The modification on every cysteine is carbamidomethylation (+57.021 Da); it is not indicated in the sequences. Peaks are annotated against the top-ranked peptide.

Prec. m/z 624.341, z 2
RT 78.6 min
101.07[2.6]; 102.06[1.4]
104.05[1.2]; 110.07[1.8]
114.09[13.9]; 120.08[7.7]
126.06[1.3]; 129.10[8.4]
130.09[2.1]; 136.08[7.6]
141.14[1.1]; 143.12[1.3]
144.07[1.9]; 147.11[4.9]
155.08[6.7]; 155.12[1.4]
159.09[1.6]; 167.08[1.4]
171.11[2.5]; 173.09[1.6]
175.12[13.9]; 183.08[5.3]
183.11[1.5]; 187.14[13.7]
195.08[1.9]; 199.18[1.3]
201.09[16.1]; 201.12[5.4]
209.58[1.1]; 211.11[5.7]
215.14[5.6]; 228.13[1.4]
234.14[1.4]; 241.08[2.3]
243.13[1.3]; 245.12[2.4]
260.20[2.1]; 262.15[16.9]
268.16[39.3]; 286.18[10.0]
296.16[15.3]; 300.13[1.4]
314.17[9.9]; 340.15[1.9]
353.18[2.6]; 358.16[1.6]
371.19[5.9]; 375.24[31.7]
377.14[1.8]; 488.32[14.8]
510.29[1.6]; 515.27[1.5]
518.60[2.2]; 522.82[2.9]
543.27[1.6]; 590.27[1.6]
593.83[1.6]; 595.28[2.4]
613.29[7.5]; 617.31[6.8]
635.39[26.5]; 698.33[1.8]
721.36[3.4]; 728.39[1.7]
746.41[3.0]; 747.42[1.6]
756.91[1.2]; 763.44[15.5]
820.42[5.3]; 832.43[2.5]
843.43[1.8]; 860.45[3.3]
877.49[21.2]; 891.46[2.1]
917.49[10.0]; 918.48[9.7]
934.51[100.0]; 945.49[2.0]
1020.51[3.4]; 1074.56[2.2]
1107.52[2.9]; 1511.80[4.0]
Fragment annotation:
- y1+, 175.12
- y2+, 262.15
- y3+, 375.24
- y4+, 488.32
- y5+, 635.39
- y6+, 763.44
- y7+, 877.49
- y8+, 934.51
- b2+, 201.09
- b3+, 314.17
- b4+, 371.19
- b6+, 613.29
- y2-NH3+, 245.12
- y6-NH3+, 746.41
- y7-NH3+, 860.45
- y8-NH3+, 917.49
- b2-H2O+, 183.08
- b3-H2O+, 296.16
- b4-H2O+, 353.18
- b6-H2O+, 595.28
- a2+, 173.09
- a3+, 286.18
- internal LG-CO, 143.12
- internal LG, 171.11
- internal LS-H2O, 183.11
- internal TL-CO, 187.14
- internal LS, 201.12
- internal TL, 215.14
- internal GNQ, 300.13
- imm Q, 101.07
- imm F, 120.08
Candidates, best first:
#1 (+42.01)-GTLGNQFILSR	firm, 99%
Formula: C55H90N16O17
Theoretical neutral mass: 1246.6670 Da
Explained intensity: 67%
Bond coverage: 9 of 10
Species: Drosophila melanogaster

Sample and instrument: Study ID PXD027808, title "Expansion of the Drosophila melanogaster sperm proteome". Sample species: Drosophila melanogaster. Sample details: strain: w1118; material: sperm from seminal vesicles; time: 7 days old; medium: cornmeal medium. Digestion of the proteins employed trypsin. What were the spectra measured on? Q Exactive.